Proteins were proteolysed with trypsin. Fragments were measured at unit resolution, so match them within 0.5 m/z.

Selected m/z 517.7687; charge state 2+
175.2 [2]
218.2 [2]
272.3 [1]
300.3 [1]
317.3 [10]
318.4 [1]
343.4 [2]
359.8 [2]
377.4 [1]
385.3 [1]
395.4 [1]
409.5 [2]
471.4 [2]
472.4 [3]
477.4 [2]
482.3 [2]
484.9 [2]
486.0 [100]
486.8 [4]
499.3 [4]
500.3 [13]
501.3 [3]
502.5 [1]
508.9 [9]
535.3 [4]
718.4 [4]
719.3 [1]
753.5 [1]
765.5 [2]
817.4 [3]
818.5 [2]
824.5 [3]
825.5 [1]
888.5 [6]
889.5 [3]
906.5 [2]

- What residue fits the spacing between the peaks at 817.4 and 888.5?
  The interval measures 71.1 and matches alanine (A), residue mass 71.0.

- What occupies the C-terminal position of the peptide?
  Lysine, i.e. K.

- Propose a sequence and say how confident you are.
  LRDDAM[+15.9949]VAK
Conf.: almost certain, 99%

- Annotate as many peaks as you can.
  {"218.2": "y(2)", "317.3": "y(3)", "482.3": "b(4)-H2O", "500.3": "b(4)", "501.3": "b(4) M+1", "508.9": "precursor-H2O++", "535.3": "y(5)", "718.4": "b(6)", "719.3": "b(6) M+1", "817.4": "b(7)", "888.5": "b(8)", "889.5": "b(8) M+1"}

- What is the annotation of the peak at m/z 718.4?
  The signal at m/z 718.4 corresponds to b(6), namely the first 6 residues (LRDDAM), charge 1+.

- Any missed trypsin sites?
  Yes, 1: after R2.